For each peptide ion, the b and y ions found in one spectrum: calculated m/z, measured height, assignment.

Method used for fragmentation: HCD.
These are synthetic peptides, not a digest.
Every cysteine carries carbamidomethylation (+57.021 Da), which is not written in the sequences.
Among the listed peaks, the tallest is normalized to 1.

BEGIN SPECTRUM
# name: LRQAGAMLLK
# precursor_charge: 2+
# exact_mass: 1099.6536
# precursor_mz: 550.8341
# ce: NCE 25
# mass;rel. int.;assignment
147.113;0.95;y1
260.197;0.49;y2
270.192;0.08;b2
299.177;0.04;b6^2+
364.697;0.17;b7^2+
373.281;0.13;y3
421.239;0.27;b8^2+
477.781;0.09;b9^2+
494.292;0.03;y9^2+
504.321;0.04;y4
575.359;0.03;y5
597.347;0.11;b6
703.417;0.03;y7
728.387;0.47;b7
831.476;0.09;y8
841.471;1.00;b8
954.555;0.82;b9
END SPECTRUM

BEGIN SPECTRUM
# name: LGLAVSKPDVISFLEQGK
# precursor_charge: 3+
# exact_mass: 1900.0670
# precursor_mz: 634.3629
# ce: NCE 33
# mass;rel. int.;assignment
147.113;0.37;y1
171.113;0.58;b2
204.134;0.24;y2
284.197;0.60;b3
332.193;0.33;y3
355.234;0.25;b4
441.258;0.04;b9^2+
454.302;0.12;b5
461.235;0.33;y4
541.334;0.05;b6
574.320;0.53;y5
616.830;0.14;y11^2+
680.877;0.12;y12^2+
721.388;0.36;y6
724.393;0.28;y13^2+
773.927;0.27;y14^2+
808.420;1.00;y7
809.446;0.85;y15^2+
865.988;0.07;y16^2+
881.509;0.09;b9
894.499;0.34;y17^2+
921.504;0.21;y8
980.578;0.29;b10
1232.652;0.57;y11
END SPECTRUM

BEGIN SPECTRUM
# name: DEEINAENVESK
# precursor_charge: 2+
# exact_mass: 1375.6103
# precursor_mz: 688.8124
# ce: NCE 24
# mass;rel. int.;assignment
147.113;0.10;y1
234.145;0.13;y2
245.077;0.54;b2
363.187;0.12;y3
374.119;0.97;b3
487.203;0.18;b4
502.256;0.05;y9^2+
566.778;0.06;y10^2+
576.299;0.15;y5
601.246;0.05;b5
672.284;0.09;b6
705.341;0.30;y6
776.378;0.30;y7
890.421;1.00;y8
1003.505;0.36;y9
1014.437;0.07;b9
1132.548;0.14;y10
END SPECTRUM